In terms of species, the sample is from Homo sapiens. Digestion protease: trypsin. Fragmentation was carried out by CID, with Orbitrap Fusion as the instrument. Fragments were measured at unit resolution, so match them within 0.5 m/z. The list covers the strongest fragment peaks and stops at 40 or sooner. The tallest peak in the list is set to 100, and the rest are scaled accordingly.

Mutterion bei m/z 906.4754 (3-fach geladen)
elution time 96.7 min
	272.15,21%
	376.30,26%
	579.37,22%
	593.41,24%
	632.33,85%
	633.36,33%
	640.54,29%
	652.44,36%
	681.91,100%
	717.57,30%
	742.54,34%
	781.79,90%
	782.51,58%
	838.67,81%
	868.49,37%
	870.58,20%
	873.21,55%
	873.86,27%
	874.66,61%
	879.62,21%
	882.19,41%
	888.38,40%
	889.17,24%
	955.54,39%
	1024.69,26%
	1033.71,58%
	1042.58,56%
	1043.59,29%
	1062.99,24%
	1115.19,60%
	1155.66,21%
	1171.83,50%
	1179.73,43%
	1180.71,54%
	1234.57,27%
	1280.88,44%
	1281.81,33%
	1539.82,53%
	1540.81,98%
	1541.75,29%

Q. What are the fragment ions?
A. y(1) 376.30 | y(3) 652.44 | y(5) 868.49 | y(6) 955.54 | y(7) 1042.58 | y(8) 1155.66 | b(8)++ 681.91 | b(9)++ 717.57 | b(10)++ 781.79 | b(11)++ 838.67 | b(12)++ 882.19 | b(15)++ 1033.71 | b(16)++ 1115.19 | b(17)++ 1171.83 | b(15)-H2O++ 1024.69 | y(7) 13C 1043.59

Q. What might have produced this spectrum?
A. [+229.1629]-K[+229.1629]DNQESSDAELSSSEYIK[+229.1629]
Reliability: 99%

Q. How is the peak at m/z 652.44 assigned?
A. At m/z 652.44 the ion is y(3), which denotes the last 3 residues (YIK), charge 1+.

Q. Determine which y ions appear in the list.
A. y1, y3, y5, y6, y7 and y8.

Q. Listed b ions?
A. b8, b9, b10, b11, b12, b15, b16 and b17.

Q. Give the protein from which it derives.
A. Chromosome alignment-maintaining phosphoprotein 1 (CHAMP1, Q96JM3), residues 621 to 638.